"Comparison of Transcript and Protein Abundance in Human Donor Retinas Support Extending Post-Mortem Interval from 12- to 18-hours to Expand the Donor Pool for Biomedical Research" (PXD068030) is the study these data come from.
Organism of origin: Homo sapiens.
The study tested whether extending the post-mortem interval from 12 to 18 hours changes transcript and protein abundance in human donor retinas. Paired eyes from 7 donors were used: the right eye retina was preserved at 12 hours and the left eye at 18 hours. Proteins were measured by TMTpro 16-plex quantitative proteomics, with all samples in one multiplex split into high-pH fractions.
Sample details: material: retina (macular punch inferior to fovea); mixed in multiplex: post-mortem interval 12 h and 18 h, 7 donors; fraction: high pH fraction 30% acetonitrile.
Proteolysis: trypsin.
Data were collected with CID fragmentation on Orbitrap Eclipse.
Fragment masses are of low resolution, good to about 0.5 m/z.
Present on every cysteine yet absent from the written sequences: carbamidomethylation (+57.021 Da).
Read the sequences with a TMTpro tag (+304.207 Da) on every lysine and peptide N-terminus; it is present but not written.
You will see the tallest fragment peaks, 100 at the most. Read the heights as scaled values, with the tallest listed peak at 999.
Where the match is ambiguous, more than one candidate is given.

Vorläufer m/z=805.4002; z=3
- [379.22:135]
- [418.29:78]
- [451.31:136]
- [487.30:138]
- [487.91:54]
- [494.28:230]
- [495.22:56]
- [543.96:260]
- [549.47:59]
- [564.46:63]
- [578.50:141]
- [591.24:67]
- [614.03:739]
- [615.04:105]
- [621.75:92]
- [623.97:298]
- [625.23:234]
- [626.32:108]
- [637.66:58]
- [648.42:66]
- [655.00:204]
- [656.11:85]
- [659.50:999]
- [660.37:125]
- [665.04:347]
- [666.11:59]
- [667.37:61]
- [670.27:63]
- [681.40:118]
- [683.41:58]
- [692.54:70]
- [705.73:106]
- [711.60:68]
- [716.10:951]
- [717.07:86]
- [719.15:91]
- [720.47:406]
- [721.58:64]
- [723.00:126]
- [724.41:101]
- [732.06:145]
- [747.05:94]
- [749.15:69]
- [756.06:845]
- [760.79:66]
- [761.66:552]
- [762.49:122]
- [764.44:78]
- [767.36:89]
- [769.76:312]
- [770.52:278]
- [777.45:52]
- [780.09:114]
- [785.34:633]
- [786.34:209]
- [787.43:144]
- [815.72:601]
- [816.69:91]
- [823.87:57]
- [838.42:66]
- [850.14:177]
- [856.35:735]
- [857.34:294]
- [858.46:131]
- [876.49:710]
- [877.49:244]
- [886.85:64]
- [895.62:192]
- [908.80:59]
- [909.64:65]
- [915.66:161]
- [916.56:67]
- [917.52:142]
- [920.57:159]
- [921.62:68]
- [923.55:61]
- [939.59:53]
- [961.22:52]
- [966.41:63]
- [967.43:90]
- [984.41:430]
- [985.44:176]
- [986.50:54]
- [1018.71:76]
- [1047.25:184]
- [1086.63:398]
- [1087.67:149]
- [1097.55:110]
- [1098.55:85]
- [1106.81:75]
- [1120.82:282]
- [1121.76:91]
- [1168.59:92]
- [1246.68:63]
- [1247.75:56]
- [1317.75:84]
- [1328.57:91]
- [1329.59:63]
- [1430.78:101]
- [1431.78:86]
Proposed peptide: ITEIDPICALQACMDGFR 0.99
Modifications: only the fixed ones
Calculated mass: 2413.1765 Da
Precursor mass error: +1.0 ppm
Intensity explained: 55%
Backbone bonds with an ion: 14 of 17
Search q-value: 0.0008
Species: Homo sapiens
Specificity: one end was not made by the enzyme
Order taken from the database: T2-E3, I4-D5, P6-I7
Peaks accounted for:
* 659.50 = b9(2+)
* 716.10 = b10(2+)
* 856.35 = y7
* 876.49 = b5
* 785.34 = y6
* 815.72 = b12(2+)
* 984.41 = y8
* 1086.63 = b7
* 665.04 = y11(2+)
* 769.76 = y13(2+)
* 857.34 = y7+i
* 1120.82 = b17(2+)
* 877.49 = b5+i
* 625.23 = y5
* 494.28 = y4
* 786.34 = y6+i
* 895.62 = b13(2+)
* 1047.25 = b16(2+)
* 985.44 = y8+i
* 1087.67 = b7+i
* 379.22 = y3
* 780.09 = b11(2+)
* 1097.55 = y9
* 626.32 = y5+i
* 1430.78 = b10
* 1168.59 = y10
* 1328.57 = y11
* 967.43 = y8-NH3
* 1431.78 = b10+i
* 1098.55 = y9+i
* 1317.75 = b9
* 418.29 = b1
* 1018.71 = b15(2+)
* 648.42 = b3
* 838.42 = y7-H2O
* 1329.59 = y11+i
* 1246.68 = b8
* 966.41 = y8-H2O
* 549.47 = y9(2+)
* 495.22 = y4+i
* 1247.75 = b8+i
* 961.22 = b14(2+)